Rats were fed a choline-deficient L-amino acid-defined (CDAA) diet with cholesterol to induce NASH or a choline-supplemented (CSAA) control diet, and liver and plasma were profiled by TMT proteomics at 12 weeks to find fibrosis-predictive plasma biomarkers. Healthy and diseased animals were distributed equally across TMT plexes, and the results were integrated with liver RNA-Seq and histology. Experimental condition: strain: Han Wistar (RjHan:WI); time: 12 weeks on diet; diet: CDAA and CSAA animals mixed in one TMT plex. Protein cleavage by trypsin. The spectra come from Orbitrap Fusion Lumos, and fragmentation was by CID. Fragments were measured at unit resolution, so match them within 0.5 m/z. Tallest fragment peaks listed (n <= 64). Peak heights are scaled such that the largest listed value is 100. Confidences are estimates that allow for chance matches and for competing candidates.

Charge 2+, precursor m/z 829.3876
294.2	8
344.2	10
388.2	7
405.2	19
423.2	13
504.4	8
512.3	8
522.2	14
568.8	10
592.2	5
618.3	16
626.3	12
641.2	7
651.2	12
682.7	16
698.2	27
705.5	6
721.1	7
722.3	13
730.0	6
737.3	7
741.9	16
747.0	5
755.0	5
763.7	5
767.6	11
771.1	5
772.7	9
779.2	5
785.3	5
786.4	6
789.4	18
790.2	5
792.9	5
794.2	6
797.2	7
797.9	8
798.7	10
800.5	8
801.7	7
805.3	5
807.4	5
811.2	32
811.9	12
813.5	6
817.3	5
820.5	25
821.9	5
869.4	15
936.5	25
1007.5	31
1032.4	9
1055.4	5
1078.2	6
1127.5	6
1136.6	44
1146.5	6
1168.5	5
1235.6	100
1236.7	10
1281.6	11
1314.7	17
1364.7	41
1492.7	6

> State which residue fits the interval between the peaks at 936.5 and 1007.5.
The gap comes to 71.0. The residue that fits is alanine (A), residue mass 71.0.

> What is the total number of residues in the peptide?
12 residues long.

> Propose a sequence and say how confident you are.
[TMT6plex]-NPANYFAEVEQM[Oxidation]
P(correct): 99%
Close rivals: none

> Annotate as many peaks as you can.
294.2 is y2; 423.2 is y3; 522.2 is y4; 651.2 is y5; 722.3 is y6; 869.4 is y7; 1032.4 is y8; 1146.5 is y9; 1314.7 is y11; 344.2 is b1; 512.3 is b3; 626.3 is b4; 789.4 is b5; 936.5 is b6; 1007.5 is b7; 1136.6 is b8; 1235.6 is b9; 1364.7 is b10; 1492.7 is b11; 405.2 is y3-H2O; 820.5 is precursor-H2O(2+); 790.2 is b5 13C; 1236.7 is b9 13C